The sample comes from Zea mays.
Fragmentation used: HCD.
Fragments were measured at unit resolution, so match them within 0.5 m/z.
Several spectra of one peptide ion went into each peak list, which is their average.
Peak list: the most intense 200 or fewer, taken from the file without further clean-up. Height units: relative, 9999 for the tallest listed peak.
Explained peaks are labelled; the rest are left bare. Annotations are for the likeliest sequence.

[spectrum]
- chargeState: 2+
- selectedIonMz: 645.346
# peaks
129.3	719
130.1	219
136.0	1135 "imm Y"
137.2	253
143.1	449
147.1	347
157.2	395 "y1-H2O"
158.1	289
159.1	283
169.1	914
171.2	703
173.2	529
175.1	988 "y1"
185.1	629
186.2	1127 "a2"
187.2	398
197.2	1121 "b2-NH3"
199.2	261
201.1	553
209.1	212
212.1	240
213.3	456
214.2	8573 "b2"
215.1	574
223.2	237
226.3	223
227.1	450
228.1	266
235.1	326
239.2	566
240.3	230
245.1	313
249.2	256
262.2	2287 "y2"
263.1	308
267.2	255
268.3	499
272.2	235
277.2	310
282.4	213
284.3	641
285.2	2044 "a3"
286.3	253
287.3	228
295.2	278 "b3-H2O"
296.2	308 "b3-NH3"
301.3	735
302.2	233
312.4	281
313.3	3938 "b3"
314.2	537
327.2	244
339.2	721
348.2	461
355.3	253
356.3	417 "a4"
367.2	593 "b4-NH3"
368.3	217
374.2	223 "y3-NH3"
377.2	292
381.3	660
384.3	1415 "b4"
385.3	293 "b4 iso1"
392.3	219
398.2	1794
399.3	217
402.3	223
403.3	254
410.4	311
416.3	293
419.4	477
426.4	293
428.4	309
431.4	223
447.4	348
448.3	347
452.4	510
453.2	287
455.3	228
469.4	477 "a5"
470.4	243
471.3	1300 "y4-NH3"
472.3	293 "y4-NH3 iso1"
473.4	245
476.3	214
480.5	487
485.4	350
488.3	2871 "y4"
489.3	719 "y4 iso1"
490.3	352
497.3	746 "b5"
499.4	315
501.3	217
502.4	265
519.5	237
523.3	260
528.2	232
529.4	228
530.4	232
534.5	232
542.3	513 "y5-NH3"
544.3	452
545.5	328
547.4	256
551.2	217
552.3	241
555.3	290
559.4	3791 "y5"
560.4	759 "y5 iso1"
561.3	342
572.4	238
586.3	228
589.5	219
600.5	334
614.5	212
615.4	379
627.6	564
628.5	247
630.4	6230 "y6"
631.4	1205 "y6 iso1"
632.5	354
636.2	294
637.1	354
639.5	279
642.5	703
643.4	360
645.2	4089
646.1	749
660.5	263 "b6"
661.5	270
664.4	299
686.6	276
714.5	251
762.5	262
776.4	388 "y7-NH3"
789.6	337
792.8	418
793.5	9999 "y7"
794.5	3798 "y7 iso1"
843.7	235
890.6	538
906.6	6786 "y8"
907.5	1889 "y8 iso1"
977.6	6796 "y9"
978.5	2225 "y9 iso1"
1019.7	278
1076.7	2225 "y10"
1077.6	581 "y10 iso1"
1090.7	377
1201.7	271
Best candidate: VNVALYAAPESR (99%)
PTMs: none | Chemical formula: C57H92N16O18 | Monoisotopic mass: 1288.6776 Da | Cleavages seen: 9 of 11 | Residues the ladder does not order: V1-N2, P9-E10